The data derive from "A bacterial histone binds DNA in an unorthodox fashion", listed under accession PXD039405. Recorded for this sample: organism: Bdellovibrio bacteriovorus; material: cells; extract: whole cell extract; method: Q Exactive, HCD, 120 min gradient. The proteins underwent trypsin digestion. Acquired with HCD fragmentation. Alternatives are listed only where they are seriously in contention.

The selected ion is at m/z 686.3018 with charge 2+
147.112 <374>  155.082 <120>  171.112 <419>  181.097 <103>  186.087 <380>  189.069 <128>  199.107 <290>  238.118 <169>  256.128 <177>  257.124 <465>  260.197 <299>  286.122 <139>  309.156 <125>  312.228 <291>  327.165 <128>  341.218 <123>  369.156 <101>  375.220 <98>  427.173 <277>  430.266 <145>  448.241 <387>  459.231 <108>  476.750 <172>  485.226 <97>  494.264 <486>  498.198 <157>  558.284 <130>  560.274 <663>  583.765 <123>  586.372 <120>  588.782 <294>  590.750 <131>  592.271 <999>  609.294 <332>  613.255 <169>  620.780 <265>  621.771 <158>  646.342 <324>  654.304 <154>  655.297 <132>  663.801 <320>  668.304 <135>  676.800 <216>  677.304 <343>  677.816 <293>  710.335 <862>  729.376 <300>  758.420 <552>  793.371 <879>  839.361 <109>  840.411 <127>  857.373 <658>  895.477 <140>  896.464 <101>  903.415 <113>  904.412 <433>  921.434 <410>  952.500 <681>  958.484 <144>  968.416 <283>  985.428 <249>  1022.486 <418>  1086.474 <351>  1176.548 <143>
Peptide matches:
  MGPTQM(ox)TDSM(ox)IK, probability 0.99
Share of listed intensity explained: 57%
Bonds covered: 10 of 11
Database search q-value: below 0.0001
Residues whose order the peaks leave open: S9-M10
Marked peaks: 147.112 is y_1, 189.069 is b_2, 238.118 is GPT-18 internal, 256.128 is GPT internal, 260.197 is y_2, 286.122 is b_3, 309.156 is PTQ-18 internal, 327.165 is PTQ internal, 369.156 is b_4-18, 430.266 is y_4-64, 494.264 is y_4, 498.198 is b_5-17, 560.274 is y_10-64^2+, 583.765 is y_10-17^2+, 588.782 is y_11-64^2+, 592.271 is y_10^2+, 609.294 is y_5, 620.780 is y_11^2+, 646.342 is y_6-64, 654.304 is precursor-64^2+, 677.304 is precursor-18^2+, 710.335 is y_6, 793.371 is y_7-64, 839.361 is y_7-18, 857.373 is y_7, 921.434 is y_8-64, 968.416 is y_8-17, 985.428 is y_8, 1022.486 is y_9-64, 1086.474 is y_9, 1176.548 is y_11-64